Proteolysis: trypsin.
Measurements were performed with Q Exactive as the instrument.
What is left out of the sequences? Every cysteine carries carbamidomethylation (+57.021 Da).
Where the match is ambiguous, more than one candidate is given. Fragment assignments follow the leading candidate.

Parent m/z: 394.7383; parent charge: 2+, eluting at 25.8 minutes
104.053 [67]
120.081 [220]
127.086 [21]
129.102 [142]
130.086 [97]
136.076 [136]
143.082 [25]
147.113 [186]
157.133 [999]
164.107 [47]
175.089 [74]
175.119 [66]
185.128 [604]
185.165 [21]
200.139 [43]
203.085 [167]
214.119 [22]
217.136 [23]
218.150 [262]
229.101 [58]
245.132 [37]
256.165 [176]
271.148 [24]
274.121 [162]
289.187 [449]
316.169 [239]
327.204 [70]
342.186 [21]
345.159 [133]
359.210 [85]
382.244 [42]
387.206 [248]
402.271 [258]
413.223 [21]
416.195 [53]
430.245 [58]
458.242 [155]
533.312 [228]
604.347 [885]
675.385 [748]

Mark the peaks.
157.133 a2; 604.347 y6; 675.385 y7; 185.128 b2; 289.187 y3; 218.150 y2; 402.271 y4; 387.206 b4; 316.169 internal-AMI; 533.312 y5; 147.113 y1; 256.165 b3; 203.085 internal-AM; 274.121 internal-AAM; 129.102 y1-H2O; 130.086 y1-NH3; 359.210 a4; 175.089 internal-AM-CO; 104.053 imm M; 200.139 y2-H2O; 245.132 internal-MI; 143.082 internal-AA; 217.136 internal-MI-CO

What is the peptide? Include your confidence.
LAAMIAAK (0.99)

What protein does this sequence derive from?
asparagine--tRNA ligase (BN1205_017780, B9Q605), residues 613 to 620.

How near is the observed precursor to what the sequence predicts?
Using the theoretical m/z of 394.7386, one obtains an error of -0.7 ppm.

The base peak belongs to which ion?
The signal at m/z 157.133 is annotated a2: the first 2 residues (LA), charge 1+, minus CO.